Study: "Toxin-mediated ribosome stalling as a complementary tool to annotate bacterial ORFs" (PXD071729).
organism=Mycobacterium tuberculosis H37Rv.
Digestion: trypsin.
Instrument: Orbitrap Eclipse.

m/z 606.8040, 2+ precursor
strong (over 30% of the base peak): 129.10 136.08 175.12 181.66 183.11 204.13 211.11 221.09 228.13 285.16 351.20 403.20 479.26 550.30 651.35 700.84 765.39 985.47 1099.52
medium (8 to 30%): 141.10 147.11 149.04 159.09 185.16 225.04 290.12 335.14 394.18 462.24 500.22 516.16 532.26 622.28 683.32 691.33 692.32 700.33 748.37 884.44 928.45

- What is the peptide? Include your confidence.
  LNGYNTAQFGK
Assignment confidence: 99%
Other candidates: none

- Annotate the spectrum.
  {"147.11": "y1", "204.13": "y2", "351.20": "y3", "479.26": "y4", "550.30": "y5", "651.35": "y6", "765.39": "y7", "928.45": "y8", "985.47": "y9", "1099.52": "y10", "228.13": "b2", "285.16": "b3", "129.10": "y1-H2O", "462.24": "y4-NH3", "748.37": "y7-NH3", "211.11": "b2-NH3", "335.14": "int. NGY", "136.08": "Imm-Y"}

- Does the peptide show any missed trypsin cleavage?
  Missed sites: 0.

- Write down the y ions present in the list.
  y1, y2, y3, y4, y5, y6, y7, y8, y9 and y10.